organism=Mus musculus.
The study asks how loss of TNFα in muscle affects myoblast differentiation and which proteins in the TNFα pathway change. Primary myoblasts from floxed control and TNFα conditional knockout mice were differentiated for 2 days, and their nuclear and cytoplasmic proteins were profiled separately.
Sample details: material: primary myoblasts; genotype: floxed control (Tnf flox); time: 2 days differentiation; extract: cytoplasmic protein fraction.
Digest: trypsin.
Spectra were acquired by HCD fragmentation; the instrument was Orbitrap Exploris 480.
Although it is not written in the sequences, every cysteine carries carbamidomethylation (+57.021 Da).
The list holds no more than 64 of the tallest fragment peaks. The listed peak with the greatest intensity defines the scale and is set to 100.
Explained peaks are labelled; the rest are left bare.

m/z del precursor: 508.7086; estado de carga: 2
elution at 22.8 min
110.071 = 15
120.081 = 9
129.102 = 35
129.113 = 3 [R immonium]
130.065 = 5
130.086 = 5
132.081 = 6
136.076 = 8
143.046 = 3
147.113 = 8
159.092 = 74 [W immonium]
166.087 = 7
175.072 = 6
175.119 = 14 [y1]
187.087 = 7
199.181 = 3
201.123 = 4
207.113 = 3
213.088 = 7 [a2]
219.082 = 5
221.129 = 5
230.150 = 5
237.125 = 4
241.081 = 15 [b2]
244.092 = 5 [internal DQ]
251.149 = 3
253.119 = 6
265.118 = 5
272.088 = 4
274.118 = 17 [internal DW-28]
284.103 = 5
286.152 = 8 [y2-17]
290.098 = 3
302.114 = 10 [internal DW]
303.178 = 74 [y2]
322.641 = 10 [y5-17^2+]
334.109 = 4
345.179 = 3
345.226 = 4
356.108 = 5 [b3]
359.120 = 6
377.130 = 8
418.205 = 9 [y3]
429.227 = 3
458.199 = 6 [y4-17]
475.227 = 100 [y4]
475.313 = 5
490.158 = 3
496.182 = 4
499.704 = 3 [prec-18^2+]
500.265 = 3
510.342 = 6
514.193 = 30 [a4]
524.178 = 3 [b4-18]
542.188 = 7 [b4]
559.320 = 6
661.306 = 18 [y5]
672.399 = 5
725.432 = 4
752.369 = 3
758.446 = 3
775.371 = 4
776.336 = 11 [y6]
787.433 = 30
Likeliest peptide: (pyro)-QEDWGDQR, 99%
Mods: cyclisation to pyroglutamate on the N-terminus
Chemical formula: C42H57N13O17
Share of listed intensity explained: 61%
Backbone bonds with an ion: 6 of 7
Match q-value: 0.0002
From protein: C-type mannose receptor 2 (Mrc2, Q64449)
Precursor neutral mass: 1015.403 Da